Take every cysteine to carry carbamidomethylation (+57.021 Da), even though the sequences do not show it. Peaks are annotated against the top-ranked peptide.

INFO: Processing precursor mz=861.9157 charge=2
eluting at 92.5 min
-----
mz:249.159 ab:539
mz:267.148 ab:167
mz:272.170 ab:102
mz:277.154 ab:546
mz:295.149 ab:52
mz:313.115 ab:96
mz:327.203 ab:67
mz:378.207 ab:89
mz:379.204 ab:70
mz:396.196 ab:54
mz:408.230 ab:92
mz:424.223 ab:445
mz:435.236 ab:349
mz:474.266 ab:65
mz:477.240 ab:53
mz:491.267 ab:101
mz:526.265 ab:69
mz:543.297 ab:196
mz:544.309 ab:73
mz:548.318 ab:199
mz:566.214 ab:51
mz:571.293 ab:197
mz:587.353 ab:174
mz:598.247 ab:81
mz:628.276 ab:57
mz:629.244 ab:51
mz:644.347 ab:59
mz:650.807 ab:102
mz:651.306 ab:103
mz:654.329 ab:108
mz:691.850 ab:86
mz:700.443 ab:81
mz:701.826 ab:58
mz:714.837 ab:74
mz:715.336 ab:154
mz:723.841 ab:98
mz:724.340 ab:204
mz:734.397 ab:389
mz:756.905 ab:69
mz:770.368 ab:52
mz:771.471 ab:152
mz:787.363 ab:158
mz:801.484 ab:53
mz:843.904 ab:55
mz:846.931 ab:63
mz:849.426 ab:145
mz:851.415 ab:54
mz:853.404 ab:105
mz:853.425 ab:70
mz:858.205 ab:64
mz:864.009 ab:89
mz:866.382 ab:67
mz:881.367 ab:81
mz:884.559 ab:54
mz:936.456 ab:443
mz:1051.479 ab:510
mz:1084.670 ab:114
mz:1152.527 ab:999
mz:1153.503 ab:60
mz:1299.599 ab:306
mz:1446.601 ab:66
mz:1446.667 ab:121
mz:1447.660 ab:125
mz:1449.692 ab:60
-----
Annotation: y2 +PR at 272.170; y3 +Y at 435.236; y4 +L at 548.318; y5 +W at 734.397; y6 +D at 849.426; y7 +S at 936.456; y8 +D at 1051.479; y9 +T at 1152.527; y10 +F at 1299.599; y11 +F at 1446.667; y11++ at 723.841; b2 +YL at 277.154; b3 +F at 424.223; b4 +F at 571.293; b6 +TD at 787.363; y11-H2O++ at 714.837; b5-H2O at 654.329; a2 at 249.159; a4 at 543.297; prec-NH3++ at 853.404; int LFF at 408.230; y11 M+1 at 1447.660
Rank 1: YLFFTDSDWLYPR (99%)
PTMs: none | Elemental formula: C85H111N17O22 | Calculated monoisotopic mass: 1721.8090 Da | Precursor error: +4.6 ppm | Intensity explained: 64% | Backbone bonds with an ion: 10 of 12 | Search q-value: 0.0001 | Neutral mass: 1721.817 Da

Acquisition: The biological material was derived from Adineta vaga. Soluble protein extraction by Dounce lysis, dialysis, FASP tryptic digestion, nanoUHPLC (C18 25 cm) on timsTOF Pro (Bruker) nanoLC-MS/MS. The sample: material: whole animal soluble protein extract. Digestion enzyme: trypsin. Data acquired on timsTOF Pro.